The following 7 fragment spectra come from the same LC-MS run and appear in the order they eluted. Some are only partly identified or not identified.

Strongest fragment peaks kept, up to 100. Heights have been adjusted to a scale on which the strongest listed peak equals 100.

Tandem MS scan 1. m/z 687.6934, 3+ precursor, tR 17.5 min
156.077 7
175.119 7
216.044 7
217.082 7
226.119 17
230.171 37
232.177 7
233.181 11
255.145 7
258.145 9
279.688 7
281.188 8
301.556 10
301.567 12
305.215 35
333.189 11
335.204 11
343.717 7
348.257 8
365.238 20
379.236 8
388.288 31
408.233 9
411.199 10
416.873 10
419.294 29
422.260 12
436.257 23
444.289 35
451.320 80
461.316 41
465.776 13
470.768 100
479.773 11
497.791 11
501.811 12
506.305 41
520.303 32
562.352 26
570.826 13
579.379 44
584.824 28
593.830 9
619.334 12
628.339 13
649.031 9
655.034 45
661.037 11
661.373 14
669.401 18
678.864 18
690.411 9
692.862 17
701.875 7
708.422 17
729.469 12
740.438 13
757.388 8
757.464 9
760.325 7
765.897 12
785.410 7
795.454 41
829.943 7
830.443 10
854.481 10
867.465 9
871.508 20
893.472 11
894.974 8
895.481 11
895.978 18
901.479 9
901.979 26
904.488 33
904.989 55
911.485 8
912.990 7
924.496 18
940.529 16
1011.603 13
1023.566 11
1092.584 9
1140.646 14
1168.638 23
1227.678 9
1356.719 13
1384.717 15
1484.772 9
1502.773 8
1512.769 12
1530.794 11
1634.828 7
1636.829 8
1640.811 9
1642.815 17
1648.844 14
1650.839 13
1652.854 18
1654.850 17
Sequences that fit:
1. [TMTpro]-RPQANS[Phospho]VESEQK[TMTpro]	99%
Peak labels: 451.320: y1 | 579.379: y2 | 708.422: y3 | 795.454: y4 | 924.496: y5 | 1023.566: y6 | 461.316: b1 | 279.688: b2^2 | 343.717: b3^2 | 757.464: b4 | 379.236: b4^2 | 871.508: b5 | 436.257: b5^2 | 562.352: y2-17 | 690.411: y3-18 | 1092.584: y7-98 | 1502.773: y11-98 | 669.401: b3-17 | 335.204: b3-17^2 | 740.438: b4-17 | 854.481: b5-17 | 940.529: b6-98 | 470.768: b6-98^2 | 520.303: b7-98^2 | 1168.638: b8-98 | 584.824: b8-98^2 | 628.339: b9-98^2 | 1384.717: b10-98 | 692.862: b10-98^2 | 1512.769: b11-98 | 729.469: a4 | 655.034: parent-98^3 | 217.082: int. ES | 226.119: int. PQ | 411.199: int. PQAN | 305.215: tag ion

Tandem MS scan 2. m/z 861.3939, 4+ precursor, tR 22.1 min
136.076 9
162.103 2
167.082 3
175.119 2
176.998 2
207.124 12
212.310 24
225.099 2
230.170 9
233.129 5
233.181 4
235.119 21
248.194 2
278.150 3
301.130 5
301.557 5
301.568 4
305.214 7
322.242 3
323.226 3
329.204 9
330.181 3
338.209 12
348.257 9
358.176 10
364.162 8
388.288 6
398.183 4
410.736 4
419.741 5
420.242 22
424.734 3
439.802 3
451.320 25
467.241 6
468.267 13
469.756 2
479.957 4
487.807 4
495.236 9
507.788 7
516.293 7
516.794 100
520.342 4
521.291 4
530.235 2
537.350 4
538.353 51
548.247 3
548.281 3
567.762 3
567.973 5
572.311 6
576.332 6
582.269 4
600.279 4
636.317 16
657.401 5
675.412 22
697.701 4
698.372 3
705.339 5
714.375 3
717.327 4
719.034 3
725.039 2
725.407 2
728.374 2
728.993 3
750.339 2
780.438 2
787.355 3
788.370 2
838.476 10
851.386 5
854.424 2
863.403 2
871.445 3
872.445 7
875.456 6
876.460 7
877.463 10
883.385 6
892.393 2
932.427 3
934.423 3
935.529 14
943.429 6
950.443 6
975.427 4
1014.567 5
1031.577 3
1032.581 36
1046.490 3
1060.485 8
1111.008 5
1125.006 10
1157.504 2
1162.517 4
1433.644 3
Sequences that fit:
1. [TMTpro]-DTDS[Phospho]TGSPDRDGM[Oxidation]QPSPHEPPYHSK[TMTpro]	45%
2. [TMTpro]-DTDSTGS[Phospho]PDRDGM[Oxidation]QPSPHEPPYHSK[TMTpro]	40%
3. [TMTpro]-DTDST[Phospho]GSPDRDGM[Oxidation]QPSPHEPPYHSK[TMTpro]	10%
Peak labels, assuming the first: 451.320: y1 | 538.353: y2 | 675.412: y3 | 338.209: y3^2 | 838.476: y4 | 419.741: y4^2 | 935.529: y5 | 468.267: y5^2 | 1032.581: y6 | 516.794: y6^2 | 698.372: y9^2 | 420.242: b1 | 521.291: b2 | 636.317: b3 | 520.342: y2-18 | 657.401: y3-18 | 329.204: y3-18^2 | 410.736: y4-18^2 | 1014.567: y6-18 | 507.788: y6-18^2 | 572.311: y7-18^2 | 705.339: b4-98 | 863.403: b6-98 | 950.443: b7-98 | 1162.517: b9-98 | 1433.644: b11-98 | 717.327: b11-98^2 | 883.385: b14-98^2 | 975.427: b16-98^2 | 207.124: int. PH-28 | 225.099: int. HS | 235.119: int. PH | 301.130: int. YH | 358.176: int. PPY | 364.162: int. PHE | 398.183: int. PYH | 495.236: int. PPYH | 548.247: int. PSPHE | 582.269: int. PPYHS | 136.076: imm(Y) | 305.214: tag ion

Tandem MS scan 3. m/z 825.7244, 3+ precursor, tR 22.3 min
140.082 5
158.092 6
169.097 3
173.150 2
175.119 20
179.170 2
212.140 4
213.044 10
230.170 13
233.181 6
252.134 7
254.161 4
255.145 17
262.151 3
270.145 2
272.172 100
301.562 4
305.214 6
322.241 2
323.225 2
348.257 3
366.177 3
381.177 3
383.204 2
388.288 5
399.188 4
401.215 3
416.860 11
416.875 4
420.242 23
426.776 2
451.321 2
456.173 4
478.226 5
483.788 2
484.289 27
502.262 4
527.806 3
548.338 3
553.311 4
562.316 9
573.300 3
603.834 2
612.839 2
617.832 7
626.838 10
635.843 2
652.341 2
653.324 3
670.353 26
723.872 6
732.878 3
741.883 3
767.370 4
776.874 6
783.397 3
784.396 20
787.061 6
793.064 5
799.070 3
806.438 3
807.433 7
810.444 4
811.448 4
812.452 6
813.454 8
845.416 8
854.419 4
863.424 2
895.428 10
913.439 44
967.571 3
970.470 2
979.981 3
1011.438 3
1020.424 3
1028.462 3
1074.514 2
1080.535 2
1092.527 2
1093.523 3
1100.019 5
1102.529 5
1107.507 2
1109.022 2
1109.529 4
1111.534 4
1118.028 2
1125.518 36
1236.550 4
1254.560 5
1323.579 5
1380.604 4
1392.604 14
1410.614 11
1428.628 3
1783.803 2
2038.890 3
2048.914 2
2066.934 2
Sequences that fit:
1. [TMTpro]-DK[TMTpro]DSS[Phospho]EPDENPATEPR	98%
Peak labels: 175.119: y1 | 272.172: y2 | 401.215: y3 | 502.262: y4 | 573.300: y5 | 670.353: y6 | 784.396: y7 | 913.439: y8 | 1028.462: y9 | 1125.518: y10 | 1254.560: y11 | 420.242: b1 | 426.776: b2^2 | 967.571: b3 | 484.289: b3^2 | 527.806: b4^2 | 158.092: y1-17 | 254.161: y2-18 | 255.145: y2-17 | 383.204: y3-18 | 652.341: y6-18 | 653.324: y6-17 | 767.370: y7-17 | 895.428: y8-18 | 1011.438: y9-17 | 1107.507: y10-18 | 1236.550: y11-18 | 1323.579: y12-98 | 1410.614: y13-98 | 2038.890: y15-17 | 562.316: b5-98^2 | 626.838: b6-98^2 | 732.878: b8-98^2 | 854.419: b10-98^2 | 793.064: parent-98^3 | 169.097: int. PA | 252.134: int. PAT-18 | 270.145: int. PAT | 399.188: int. PATE | 456.173: int. PDEN | 548.338: int. K[TMTpro]D | 305.214: tag ion

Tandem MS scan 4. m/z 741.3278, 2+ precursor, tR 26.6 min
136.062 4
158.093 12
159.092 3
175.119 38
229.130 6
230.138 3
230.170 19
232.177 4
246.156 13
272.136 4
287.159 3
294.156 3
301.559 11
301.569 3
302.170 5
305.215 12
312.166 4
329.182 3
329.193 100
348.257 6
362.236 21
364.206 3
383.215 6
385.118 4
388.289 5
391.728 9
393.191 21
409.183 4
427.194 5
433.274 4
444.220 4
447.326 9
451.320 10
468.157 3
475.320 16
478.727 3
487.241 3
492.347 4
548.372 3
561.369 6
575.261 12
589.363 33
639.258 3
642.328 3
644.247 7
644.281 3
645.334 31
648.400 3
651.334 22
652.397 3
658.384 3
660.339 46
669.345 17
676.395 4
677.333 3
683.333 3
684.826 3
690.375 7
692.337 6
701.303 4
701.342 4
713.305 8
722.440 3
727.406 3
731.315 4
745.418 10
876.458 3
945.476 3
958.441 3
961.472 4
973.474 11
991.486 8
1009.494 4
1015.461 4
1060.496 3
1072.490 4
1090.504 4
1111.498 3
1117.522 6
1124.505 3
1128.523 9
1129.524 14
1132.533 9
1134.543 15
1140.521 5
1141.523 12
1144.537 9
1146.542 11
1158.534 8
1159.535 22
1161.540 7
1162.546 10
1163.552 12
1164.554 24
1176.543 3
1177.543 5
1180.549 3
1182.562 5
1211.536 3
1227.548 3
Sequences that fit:
1. [TMTpro]-GLNSS[Phospho]MDM[Oxidation]AR	90%
2. [TMTpro]-GLNS[Phospho]SMDM[Oxidation]AR	5%
Peak labels, assuming the first: 175.119: y1 | 246.156: y2 | 393.191: y3 | 639.258: y5 | 362.236: b1 | 475.320: b2 | 589.363: b3 | 676.395: b4 | 158.093: y1-17 | 229.130: y2-17 | 329.193: y3-64 | 444.220: y4-64 | 575.261: y5-64 | 658.384: b4-18 | 745.418: b5-98 | 876.458: b6-98 | 991.486: b7-98 | 447.326: a2 | 561.369: a3 | 648.400: a4 | 692.337: parent-98^2 | 305.215: tag ion

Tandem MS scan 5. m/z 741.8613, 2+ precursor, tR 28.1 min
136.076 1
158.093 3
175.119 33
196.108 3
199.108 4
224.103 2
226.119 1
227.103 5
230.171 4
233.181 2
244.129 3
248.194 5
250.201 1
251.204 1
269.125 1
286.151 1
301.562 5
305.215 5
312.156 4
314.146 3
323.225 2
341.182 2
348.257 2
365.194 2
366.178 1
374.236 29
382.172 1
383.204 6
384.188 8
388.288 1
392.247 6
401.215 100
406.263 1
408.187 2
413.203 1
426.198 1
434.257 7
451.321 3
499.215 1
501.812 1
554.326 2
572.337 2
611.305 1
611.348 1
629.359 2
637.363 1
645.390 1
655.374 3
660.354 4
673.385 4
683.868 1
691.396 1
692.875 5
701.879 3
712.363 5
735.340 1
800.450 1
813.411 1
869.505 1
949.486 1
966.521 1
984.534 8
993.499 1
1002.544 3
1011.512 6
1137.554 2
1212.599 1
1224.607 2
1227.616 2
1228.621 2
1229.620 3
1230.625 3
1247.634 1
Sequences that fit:
1. [TMTpro]-S[Phospho]PTTPVDPER	95%
Peak labels: 175.119: y1 | 401.215: y3 | 712.363: y6 | 813.411: y7 | 1011.512: y9 | 158.093: y1-17 | 286.151: y2-18 | 383.204: y3-18 | 384.188: y3-17 | 499.215: y4-17 | 993.499: y9-18 | 572.337: b3-98 | 673.385: b4-98 | 869.505: b6-98 | 984.534: b7-98 | 692.875: parent-98^2 | 199.108: int. PT | 227.103: int. PE | 312.156: int. PVD | 413.203: int. TPVD | 611.305: int. PTTPVD | 305.215: tag ion

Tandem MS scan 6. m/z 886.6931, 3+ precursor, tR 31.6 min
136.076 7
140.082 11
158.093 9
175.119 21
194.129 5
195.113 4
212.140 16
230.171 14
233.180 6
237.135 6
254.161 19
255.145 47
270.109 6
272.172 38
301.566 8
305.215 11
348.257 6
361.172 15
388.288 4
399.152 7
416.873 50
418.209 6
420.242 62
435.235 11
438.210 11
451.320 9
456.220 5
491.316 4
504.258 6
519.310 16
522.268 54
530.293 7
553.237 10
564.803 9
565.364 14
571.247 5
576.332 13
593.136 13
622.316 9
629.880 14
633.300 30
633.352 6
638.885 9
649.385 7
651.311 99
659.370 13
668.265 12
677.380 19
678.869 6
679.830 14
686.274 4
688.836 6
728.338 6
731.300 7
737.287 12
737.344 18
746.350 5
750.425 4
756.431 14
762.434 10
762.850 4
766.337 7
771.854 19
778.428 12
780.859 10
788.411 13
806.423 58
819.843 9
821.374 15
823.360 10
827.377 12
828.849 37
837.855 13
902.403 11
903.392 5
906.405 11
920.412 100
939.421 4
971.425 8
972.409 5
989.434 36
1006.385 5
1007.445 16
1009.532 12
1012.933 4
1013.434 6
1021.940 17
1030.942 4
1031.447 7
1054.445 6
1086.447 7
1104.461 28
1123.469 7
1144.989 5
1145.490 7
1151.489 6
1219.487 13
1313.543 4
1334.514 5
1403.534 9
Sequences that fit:
1. [TMTpro]-DVGTEPRS[Phospho]DDDS[Phospho]PGDESYPR	99%
Peak labels: 175.119: y1 | 272.172: y2 | 435.235: y3 | 522.268: y4 | 651.311: y5 | 766.337: y6 | 823.360: y7 | 920.412: y8 | 420.242: b1 | 519.310: b2 | 576.332: b3 | 677.380: b4 | 806.423: b5 | 530.293: b7^2 | 158.093: y1-17 | 254.161: y2-18 | 255.145: y2-17 | 418.209: y3-17 | 504.258: y4-18 | 633.300: y5-18 | 902.403: y8-18 | 903.392: y8-17 | 989.434: y9-98 | 1104.461: y10-98 | 1219.487: y11-98 | 1334.514: y12-98 | 659.370: b4-18 | 788.411: b5-18 | 564.803: b8-98^2 | 622.316: b9-98^2 | 679.830: b10-98^2 | 737.344: b11-98^2 | 491.316: a2 | 649.385: a4 | 778.428: a5 | 270.109: int. PGD | 399.152: int. PGDE | 136.076: imm(Y) | 305.215: tag ion

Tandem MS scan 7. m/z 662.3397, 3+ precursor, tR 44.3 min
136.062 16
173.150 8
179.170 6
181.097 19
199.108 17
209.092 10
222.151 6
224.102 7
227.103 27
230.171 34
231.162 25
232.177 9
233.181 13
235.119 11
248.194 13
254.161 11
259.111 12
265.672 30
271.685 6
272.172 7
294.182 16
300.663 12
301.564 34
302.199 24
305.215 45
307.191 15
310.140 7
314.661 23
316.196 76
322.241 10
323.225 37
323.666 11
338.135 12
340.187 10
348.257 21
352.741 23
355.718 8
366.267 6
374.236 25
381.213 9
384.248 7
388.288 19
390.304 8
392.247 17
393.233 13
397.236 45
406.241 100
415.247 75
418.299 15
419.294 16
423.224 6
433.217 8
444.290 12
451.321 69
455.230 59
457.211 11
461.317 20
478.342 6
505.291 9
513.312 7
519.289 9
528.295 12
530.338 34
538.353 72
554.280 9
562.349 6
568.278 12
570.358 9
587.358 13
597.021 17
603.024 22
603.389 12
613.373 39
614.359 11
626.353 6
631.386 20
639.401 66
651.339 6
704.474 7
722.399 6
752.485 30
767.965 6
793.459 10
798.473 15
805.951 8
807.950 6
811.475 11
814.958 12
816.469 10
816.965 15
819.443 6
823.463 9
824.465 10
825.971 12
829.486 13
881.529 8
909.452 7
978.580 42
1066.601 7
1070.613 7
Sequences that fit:
1. [TMTpro]-RS[Phospho]TPT[Phospho]PELTSK[TMTpro]	95%
Peak labels: 451.321: y1 | 538.353: y2 | 639.401: y3 | 752.485: y4 | 881.529: y5 | 978.580: y6 | 461.317: b1 | 231.162: b1^2 | 314.661: b2^2 | 530.338: b2-98 | 265.672: b2-98^2 | 631.386: b3-98 | 316.196: b3-98^2 | 909.452: b5-98 | 455.230: b5-98^2 | 568.278: b7-98^2 | 340.187: int. PEL | 305.215: tag ion

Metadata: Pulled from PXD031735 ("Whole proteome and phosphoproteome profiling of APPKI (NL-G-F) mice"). Sample: Mus musculus. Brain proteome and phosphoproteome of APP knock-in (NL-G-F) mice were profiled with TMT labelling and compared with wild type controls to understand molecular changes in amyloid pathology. Experimental condition: material: brain. Protein cleavage by trypsin. Data were collected with HCD fragmentation on Q Exactive HF.